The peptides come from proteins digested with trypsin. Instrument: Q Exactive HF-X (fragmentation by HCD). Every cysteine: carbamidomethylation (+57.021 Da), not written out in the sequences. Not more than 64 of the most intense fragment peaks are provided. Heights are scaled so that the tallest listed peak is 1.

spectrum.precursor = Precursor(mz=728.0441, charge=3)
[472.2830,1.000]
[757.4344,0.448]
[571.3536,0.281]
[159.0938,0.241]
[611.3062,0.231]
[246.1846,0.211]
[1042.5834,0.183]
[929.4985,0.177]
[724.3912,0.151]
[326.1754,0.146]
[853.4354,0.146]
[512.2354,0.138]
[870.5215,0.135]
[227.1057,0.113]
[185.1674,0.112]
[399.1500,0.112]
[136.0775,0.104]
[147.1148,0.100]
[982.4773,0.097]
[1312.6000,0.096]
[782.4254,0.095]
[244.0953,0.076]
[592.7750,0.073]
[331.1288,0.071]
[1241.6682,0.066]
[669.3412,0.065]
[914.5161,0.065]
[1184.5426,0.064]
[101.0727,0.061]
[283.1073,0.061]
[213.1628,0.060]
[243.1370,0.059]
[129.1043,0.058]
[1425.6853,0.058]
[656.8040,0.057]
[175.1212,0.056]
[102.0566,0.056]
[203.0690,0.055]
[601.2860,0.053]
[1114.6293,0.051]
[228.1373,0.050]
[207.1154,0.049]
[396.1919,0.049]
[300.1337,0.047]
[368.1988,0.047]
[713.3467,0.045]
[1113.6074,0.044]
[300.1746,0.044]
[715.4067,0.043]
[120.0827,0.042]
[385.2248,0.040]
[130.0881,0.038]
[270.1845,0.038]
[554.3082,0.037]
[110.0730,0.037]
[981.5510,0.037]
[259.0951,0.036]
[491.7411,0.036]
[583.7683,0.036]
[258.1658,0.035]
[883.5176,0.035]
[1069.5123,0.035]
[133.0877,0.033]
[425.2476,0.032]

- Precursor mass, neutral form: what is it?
  2181.110 Da, from (m/z − 1.00728) × 3.

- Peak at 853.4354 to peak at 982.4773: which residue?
  The observed gap, 129.0419, agrees with the residue mass of glutamate (E), 129.0426.

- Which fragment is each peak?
  101.0727: imm. Q
102.0566: imm. E
110.0730: imm. H
129.1043: y1-H2O
130.0881: y1-NH3
147.1148: y1
159.0938: imm. W
185.1674: int IV-CO
203.0690: int SD
213.1628: int IV
227.1057: int PE
243.1370: int LE
244.0953: int DQ
246.1846: y2
259.0951: int EE
300.1746: int LW
326.1754: int VPE
331.1288: int SDQ
399.1500: b3
425.2476: int VPEV
472.2830: y4
491.7411: b8²⁺
512.2354: b4
571.3536: y5
583.7683: b10-H2O²⁺
592.7750: b10²⁺
611.3062: b5
656.8040: b11²⁺
713.3467: b12²⁺
724.3912: b6
757.4344: y6
853.4354: b7
870.5215: y7
981.5510: y8-NH3
982.4773: b8
1069.5123: b9
1113.6074: y9
1184.5426: b10
1312.6000: b11
1425.6853: b12

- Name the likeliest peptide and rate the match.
  TCHIVLEESDQLWVPEVK (confident, 99%)

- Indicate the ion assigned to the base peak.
  Assignment for m/z 472.2830: y4, i.e. the last 4 residues (PEVK), charge 1+.